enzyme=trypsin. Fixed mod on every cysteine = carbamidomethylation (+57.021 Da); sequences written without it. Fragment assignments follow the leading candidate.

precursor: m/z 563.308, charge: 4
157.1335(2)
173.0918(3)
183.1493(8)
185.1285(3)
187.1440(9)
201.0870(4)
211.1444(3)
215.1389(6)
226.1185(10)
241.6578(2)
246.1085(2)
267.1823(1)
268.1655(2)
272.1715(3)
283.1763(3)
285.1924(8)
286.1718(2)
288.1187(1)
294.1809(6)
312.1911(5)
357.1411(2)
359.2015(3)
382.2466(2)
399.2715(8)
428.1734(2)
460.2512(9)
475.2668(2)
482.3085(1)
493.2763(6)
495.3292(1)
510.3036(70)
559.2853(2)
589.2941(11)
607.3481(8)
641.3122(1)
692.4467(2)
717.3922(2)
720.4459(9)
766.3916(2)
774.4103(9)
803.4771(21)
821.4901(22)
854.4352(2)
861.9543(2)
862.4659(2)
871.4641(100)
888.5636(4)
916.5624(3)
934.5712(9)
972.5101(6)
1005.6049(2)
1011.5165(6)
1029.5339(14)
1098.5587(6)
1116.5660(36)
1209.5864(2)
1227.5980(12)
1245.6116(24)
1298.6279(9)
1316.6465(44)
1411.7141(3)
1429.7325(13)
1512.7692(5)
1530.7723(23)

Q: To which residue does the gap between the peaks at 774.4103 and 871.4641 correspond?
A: The gap equals 97.0538 and corresponds to proline (P), which has a residue mass of 97.0528.

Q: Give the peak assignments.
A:
157.1335 internal-LA-28
173.0918 internal-AE-28
183.1493 internal-PL-28
185.1285 internal-LA
187.1440 internal-LT-28
201.0870 internal-AE
211.1444 internal-PL
215.1389 internal-LT
226.1185 internal-PQ
246.1085 internal-SGT
267.1823 b_3-18
268.1655 b_3-17
272.1715 y_2
283.1763 internal-PGK
285.1924 b_3
288.1187 internal-AES
294.1809 internal-PLT-18
312.1911 internal-PLT
359.2015 y_3
382.2466 b_4
460.2512 y_4
482.3085 a_5
493.2763 b_5-17
510.3036 b_5
589.2941 y_5
692.4467 a_7
717.3922 y_6
720.4459 b_7
774.4103 y_7
803.4771 b_8-18
821.4901 b_8
854.4352 y_8-17
861.9543 y_17-18^2
871.4641 y_8
916.5624 b_9-18
934.5712 b_9
972.5101 y_9
1005.6049 b_10
1011.5165 y_10-18
1029.5339 y_10
1098.5587 y_11-18
1116.5660 y_11
1227.5980 y_12-18
1245.6116 y_12
1298.6279 y_13-18
1316.6465 y_13
1411.7141 y_14-18
1429.7325 y_14
1512.7692 y_15-18
1530.7723 y_15

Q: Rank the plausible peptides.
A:
* KGVPQPLTLAESGTPGKETSPR (99%)